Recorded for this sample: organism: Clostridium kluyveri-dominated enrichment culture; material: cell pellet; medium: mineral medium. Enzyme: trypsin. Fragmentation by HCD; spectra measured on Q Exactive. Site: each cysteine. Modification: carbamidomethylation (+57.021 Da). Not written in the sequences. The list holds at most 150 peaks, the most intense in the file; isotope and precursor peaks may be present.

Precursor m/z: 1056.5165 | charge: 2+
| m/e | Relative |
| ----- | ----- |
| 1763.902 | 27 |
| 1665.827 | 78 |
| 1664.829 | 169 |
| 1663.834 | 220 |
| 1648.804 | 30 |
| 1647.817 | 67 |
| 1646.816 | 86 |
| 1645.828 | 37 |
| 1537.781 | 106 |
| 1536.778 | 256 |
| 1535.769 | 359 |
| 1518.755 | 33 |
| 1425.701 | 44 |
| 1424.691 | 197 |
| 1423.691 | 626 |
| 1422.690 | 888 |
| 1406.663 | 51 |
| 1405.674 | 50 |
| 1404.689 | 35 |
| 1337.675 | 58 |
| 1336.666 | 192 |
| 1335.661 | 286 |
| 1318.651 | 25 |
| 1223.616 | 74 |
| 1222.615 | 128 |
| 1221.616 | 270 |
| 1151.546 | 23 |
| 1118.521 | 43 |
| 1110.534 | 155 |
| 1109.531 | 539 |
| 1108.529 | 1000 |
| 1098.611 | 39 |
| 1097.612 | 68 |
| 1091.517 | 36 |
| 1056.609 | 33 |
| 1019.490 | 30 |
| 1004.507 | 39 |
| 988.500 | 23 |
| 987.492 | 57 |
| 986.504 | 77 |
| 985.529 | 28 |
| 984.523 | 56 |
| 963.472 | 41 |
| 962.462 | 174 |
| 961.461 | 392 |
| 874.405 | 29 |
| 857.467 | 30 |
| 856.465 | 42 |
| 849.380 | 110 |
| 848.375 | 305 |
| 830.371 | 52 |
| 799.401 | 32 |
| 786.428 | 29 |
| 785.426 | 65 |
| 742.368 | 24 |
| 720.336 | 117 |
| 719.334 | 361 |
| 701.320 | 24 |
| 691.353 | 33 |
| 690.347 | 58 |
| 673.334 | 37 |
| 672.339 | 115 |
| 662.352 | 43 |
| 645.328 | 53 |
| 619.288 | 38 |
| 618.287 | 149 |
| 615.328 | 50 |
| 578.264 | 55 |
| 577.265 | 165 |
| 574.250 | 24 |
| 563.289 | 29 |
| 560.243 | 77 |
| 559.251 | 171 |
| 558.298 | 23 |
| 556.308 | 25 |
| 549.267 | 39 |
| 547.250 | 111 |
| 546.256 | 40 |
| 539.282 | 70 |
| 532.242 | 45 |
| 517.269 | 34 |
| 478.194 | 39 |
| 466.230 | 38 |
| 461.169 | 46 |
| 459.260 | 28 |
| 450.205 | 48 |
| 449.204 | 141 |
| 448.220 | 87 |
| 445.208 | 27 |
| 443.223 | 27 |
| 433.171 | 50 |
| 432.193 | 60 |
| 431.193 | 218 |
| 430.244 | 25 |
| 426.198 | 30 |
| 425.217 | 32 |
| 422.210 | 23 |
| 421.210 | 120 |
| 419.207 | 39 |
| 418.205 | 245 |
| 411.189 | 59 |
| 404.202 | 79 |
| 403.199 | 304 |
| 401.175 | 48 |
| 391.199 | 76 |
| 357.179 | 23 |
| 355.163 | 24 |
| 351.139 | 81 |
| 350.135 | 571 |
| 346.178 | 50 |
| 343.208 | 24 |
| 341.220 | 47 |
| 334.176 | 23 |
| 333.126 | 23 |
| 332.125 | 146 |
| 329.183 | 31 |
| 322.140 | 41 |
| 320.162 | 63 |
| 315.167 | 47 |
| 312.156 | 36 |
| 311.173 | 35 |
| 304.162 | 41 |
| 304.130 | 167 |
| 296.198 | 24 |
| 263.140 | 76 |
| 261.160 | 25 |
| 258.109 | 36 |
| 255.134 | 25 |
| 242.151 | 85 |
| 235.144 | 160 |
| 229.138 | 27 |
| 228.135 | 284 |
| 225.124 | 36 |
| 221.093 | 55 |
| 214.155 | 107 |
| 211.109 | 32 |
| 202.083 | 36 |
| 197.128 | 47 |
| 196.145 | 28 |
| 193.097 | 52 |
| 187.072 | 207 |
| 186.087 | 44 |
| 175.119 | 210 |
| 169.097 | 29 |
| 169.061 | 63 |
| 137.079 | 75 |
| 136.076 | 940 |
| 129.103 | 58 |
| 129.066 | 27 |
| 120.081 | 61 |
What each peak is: 1108.529 y9+, 136.076 imm(Y), 1422.690 y12+, 1423.691 y12+ 13C, 350.135 b3+, 1109.531 y9+ 13C, 961.461 y8+, 719.334 y6+, 1535.769 y13+, 848.375 y7+, 1335.661 y11+, 228.135 VQ internal, 1221.616 y10+, 1536.778 y13+ 13C, 418.205 y3+, 1663.834 y14+, 431.193 b4-H2O+, 175.119 y1+, 187.072 b2+, 1424.691 y12+ 13C2, 1336.666 y11+ 13C, 962.462 y8+ 13C, 559.251 b5-H2O+, 1664.829 y14+ 13C, 577.265 b5+, 235.144 YV-CO internal, 1110.534 y9+ 13C2, 618.287 y5+, 332.125 b3-H2O+, 449.204 b4+, 1222.615 y10+ 13C, 421.210 a4+, 720.336 y6+ 13C, 672.339 b6-H2O+, 547.250 y4+, 849.380 y7+ 13C, 214.155 QI-CO internal, 1537.781 y13+ 13C2, 448.220 GYVQ internal, 1646.816 y14-NH3+, 242.151 QI internal, 351.139 b3+ 13C, 1665.827 y14+ 13C2, 986.504 b9-H2O+, 263.140 YV internal, 391.199 YVQ internal, 137.079 imm(Y) 13C, 1223.616 y10+ 13C2, 1647.817 y14-NH3+ 13C, 169.061 b2-H2O+, 320.162 GYV internal, 120.081 imm(F), 432.193 b4-H2O+ 13C, 1337.675 y11+ 13C2, 690.347 b6+, 578.264 b5+ 13C, 221.093 GY internal, 830.371 y7-H2O+, 193.097 GY-CO internal, 1405.674 y12-NH3+, 450.205 b4+ 13C, 401.175 y3-NH3+, 315.167 ISN internal, 341.220 VQI internal, 1425.701 y12+ 13C3, 662.352 a6+, 322.140 a3+, 304.162 y2+, 963.472 y8+ 13C2, 546.256 y9-NH3++, 549.267 a5+, 419.207 y3+ 13C, 1004.507 b9+, 619.288 y5+ 13C, 1645.828 y14-H2O+, 202.083 SN internal, 311.173 QIS-H2O internal, 1404.689 y12-H2O+, 691.353 b6+ 13C, 1518.755 y13-NH3+, 329.183 QIS internal, 229.138 VQ internal 13C, 443.223 QISN internal, 261.160 IF internal, 701.320 y6-H2O+, 333.126 b3-H2O+ 13C, 422.210 a4+ 13C
Sequences that fit: {"EGYVQISNIFLETAENER": "99%"}
Modifications: none; Chemical formula: C92H142N24O33; Monoisotopic mass: 2111.0171 Da; Precursor mass error: +0.6 ppm; Intensity explained: 83%; Bond coverage: 16 of 17; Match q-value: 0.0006; Order not shown by the fragments: E1-G2